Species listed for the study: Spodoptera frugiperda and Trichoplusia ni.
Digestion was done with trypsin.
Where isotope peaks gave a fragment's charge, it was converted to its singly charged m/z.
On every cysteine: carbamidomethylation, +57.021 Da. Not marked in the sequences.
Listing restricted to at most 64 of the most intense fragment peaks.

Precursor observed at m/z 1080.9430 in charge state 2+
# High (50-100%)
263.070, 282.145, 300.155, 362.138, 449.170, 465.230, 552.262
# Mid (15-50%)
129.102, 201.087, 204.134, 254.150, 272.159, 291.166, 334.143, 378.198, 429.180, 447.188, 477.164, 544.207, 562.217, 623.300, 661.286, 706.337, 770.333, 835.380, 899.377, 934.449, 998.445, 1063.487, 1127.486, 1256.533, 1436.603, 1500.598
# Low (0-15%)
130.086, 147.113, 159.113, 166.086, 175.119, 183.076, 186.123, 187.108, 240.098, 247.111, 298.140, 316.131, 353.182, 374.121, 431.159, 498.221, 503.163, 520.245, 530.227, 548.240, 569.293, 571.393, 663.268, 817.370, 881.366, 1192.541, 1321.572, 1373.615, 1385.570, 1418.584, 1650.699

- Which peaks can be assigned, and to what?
  147.113 y1+, 204.134 y2+, 291.166 y3+, 378.198 y4+, 465.230 y5+, 552.262 y6+, 623.300 y7+, 770.333 y8+, 899.377 y9+, 998.445 y10+, 1127.486 y11+, 1256.533 y12+, 1385.570 y13+, 1500.598 y14+, 201.087 b2+, 300.155 b3+, 447.188 b4+, 562.217 b5+, 661.286 b6+, 129.102 y1-H2O+, 130.086 y1-NH3+, 186.123 y2-H2O+, 187.108 y2-NH3+, 706.337 y8-CH4SO+, 835.380 y9-CH4SO+, 881.366 y9-H2O+, 934.449 y10-CH4SO+, 1063.487 y11-CH4SO+, 1192.541 y12-CH4SO+, 1321.572 y13-CH4SO+, 1436.603 y14-CH4SO+, 1650.699 y16-CH4SO+, 183.076 b2-H2O+, 282.145 b3-H2O+, 429.180 b4-H2O+, 498.221 b5-CH4SO+, 544.207 b5-H2O+, 272.159 a3+, 247.111 int(VM[+15.9949]), 263.070 int(M[+15.9949]D), 316.131 int(SVM[+15.9949]-H2O), 334.143 int(SVM[+15.9949]), 362.138 int(VM[+15.9949]D), 374.121 int(DEE), 449.170 int(SVM[+15.9949]D), 477.164 int(M[+15.9949]DVD), 503.163 int(DEEE)

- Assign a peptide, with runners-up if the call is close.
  {"[+42.0106]-ASVM[+15.9949]DVDEEEVEM[+15.9949]ASSSSGK": "confident, 99%"}

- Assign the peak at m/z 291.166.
  m/z 291.166 is identified as y3+, representing the last 3 residues (SGK), charge 1+.

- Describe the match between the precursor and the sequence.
  By calculation the m/z is 1080.9434, which means an error of -0.4 ppm.